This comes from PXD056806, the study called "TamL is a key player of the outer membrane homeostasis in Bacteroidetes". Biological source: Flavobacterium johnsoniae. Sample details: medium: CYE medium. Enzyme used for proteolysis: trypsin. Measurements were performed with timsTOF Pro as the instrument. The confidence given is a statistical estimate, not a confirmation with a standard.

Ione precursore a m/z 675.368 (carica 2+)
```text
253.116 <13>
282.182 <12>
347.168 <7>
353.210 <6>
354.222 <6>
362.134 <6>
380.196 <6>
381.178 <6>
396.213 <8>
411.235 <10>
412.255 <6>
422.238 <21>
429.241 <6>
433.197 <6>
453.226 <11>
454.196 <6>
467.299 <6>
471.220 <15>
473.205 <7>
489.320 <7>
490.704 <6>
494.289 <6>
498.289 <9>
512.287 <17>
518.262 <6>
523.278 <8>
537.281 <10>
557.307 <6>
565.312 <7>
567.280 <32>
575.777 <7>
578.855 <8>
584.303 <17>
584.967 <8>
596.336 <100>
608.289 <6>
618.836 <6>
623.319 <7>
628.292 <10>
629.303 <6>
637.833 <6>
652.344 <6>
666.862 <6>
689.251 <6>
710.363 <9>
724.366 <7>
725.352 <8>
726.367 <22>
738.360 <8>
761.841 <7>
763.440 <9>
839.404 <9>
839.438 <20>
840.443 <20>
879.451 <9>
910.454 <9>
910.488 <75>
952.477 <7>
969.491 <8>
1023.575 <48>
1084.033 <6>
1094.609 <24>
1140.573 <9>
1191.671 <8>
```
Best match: GTPALALVDTYTK
P(correct): 99%
Modified residues: none; Monoisotopic mass: 1348.7238 Da; Cleavages seen: 6 of 12; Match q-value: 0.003; Species: Flavobacterium johnsoniae; Precursor neutral mass: 1348.721 Da; Peptide ends: one end was not made by the enzyme; Residues the ladder does not order: G1-T2, V8-K13
Assignments:
```text
253.116 <13> <none>
282.182 <12> <PAL internal>
347.168 <7> <none>
353.210 <6> <none>
354.222 <6> <none>
362.134 <6> <none>
380.196 <6> <none>
381.178 <6> <none>
396.213 <8> <none>
411.235 <10> <none>
412.255 <6> <none>
422.238 <21> <b5-H2O>
429.241 <6> <none>
433.197 <6> <none>
453.226 <11> <none>
454.196 <6> <none>
467.299 <6> <none>
471.220 <15> <none>
473.205 <7> <none>
489.320 <7> <none>
490.704 <6> <none>
494.289 <6> <none>
498.289 <9> <none>
512.287 <17> <y9++>
518.262 <6> <none>
523.278 <8> <none>
537.281 <10> <none>
557.307 <6> <none>
565.312 <7> <none>
567.280 <32> <none>
575.777 <7> <none>
578.855 <8> <none>
584.303 <17> <none>
584.967 <8> <none>
596.336 <100> <y11++>
608.289 <6> <none>
618.836 <6> <none>
623.319 <7> <none>
628.292 <10> <none>
629.303 <6> <none>
637.833 <6> <none>
652.344 <6> <none>
666.862 <6> <precursor-NH3++>
689.251 <6> <none>
710.363 <9> <none>
724.366 <7> <none>
725.352 <8> <none>
726.367 <22> <y6>
738.360 <8> <none>
761.841 <7> <none>
763.440 <9> <none>
839.404 <9> <none>
839.438 <20> <y7>
840.443 <20> <y7 isotope>
879.451 <9> <none>
910.454 <9> <none>
910.488 <75> <y8>
952.477 <7> <none>
969.491 <8> <none>
1023.575 <48> <y9>
1084.033 <6> <none>
1094.609 <24> <y10>
1140.573 <9> <none>
1191.671 <8> <y11>
```